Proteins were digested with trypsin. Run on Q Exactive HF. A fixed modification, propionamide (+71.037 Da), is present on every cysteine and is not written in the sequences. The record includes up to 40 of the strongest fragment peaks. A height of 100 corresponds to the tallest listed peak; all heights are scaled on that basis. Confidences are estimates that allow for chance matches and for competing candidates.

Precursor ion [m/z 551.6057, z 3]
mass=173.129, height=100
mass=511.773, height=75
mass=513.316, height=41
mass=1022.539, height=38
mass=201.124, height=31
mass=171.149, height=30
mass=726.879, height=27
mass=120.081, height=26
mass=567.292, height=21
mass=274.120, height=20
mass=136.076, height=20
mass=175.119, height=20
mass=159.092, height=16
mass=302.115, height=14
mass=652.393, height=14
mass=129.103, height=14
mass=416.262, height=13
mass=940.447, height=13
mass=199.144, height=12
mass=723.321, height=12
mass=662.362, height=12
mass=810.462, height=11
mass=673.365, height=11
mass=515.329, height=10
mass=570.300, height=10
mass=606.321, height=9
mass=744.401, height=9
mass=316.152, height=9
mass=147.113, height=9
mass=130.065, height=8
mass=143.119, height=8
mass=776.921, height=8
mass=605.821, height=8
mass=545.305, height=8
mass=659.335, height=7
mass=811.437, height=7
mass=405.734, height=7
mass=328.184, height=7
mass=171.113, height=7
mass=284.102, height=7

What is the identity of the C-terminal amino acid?
R, arginine.

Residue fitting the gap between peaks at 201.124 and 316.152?
Delta = 115.028; match: aspartate (D) (residue mass 115.027).

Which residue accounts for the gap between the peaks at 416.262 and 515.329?
The gap comes to 99.067. The residue that fits is valine (V), residue mass 99.068.

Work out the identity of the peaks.
159.092 [immonium W]; 173.129 [a2]; 175.119 [y1]; 201.124 [b2]; 274.120 [DW-CO internal]; 302.115 [DW internal]; 316.152 [b3]; 405.734 [y7^2]; 416.262 [y3]; 511.773 [y9^2]; 515.329 [y4]; 567.292 [y10-H2O^2]; 652.393 [y5]; 810.462 [y7]; 1022.539 [y9]

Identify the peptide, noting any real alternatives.
SLDWEPDSAHVQLR
Estimated confidence: almost certain
Competing matches: none in contention

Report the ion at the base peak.
At m/z 173.129: a2, corresponding to the first 2 residues (SL), charge 1+, minus CO.

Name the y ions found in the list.
y1, y3, y4, y5, y7 and y9.

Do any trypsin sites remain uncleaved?
No.

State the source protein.
Cadherin-16 (CDH16, Q5E9G7), residues 500 to 513.